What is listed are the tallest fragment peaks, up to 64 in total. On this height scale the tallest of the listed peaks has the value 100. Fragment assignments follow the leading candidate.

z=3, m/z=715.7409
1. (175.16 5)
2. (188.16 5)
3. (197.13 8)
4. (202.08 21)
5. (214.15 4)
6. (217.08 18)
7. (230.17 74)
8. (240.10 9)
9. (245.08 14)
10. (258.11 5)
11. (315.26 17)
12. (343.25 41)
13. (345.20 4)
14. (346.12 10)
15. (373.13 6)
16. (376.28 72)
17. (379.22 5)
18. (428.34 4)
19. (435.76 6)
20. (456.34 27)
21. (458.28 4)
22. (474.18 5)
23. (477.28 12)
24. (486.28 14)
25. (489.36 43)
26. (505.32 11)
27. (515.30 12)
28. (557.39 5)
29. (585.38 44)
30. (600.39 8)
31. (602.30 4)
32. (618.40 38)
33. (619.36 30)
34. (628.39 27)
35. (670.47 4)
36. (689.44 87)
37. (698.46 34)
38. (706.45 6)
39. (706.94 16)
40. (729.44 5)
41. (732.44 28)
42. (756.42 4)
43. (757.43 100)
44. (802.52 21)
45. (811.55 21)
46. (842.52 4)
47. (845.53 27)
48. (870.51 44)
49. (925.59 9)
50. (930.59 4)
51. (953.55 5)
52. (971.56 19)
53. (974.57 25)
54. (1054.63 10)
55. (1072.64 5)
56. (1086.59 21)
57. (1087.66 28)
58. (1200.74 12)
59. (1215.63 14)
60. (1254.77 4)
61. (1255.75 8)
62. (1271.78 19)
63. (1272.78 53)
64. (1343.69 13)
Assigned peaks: b5 (757.43) | y4 (689.44) | tag ion (230.17) | y1 (376.28) | b6 (870.51) | y2 (489.36) | y3 (618.40) | b4 (628.39) | b8 (1086.59) | y5 (802.52) | b7 (971.56) | internal TD (217.08) | internal DE (245.08) | b9 (1215.63) | b10 (1343.69) | b3 (515.30) | internal TDE (346.12) | internal EQ-H2O (240.10) | y3-H2O (600.39) | internal DEQ (373.13) | internal EQ (258.11) | internal TDEQ (474.18) | b7-H2O (953.55) | b1 (345.20) | b2 (458.28) | y6 (930.59) | a6 (842.52)
Possible sequences:
* (+229.16)-DLGLEITDEQIAELK(+229.16)	99%
Mods: a TMT 6/10/11-plex tag on the N-terminus and a TMT 6/10/11-plex tag on K15 | Chemical formula: C89[13C]8H163N19[15N]2O32 | Precursor error: +1.2 ppm | Explained intensity: 54% | Bond coverage: 14 of 14 | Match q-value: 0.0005 | Observed mass: 2144.201 Da | Residues whose order the peaks leave open: none

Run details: Taxonomy: Chryseobacterium sp. P567. Sample conditions: strain: WX1; material: cells; time: 24 h; medium: doxycycline degradation medium. The proteins were cleaved with trypsin. Fragmentation by HCD; spectra measured on Orbitrap Exploris 480.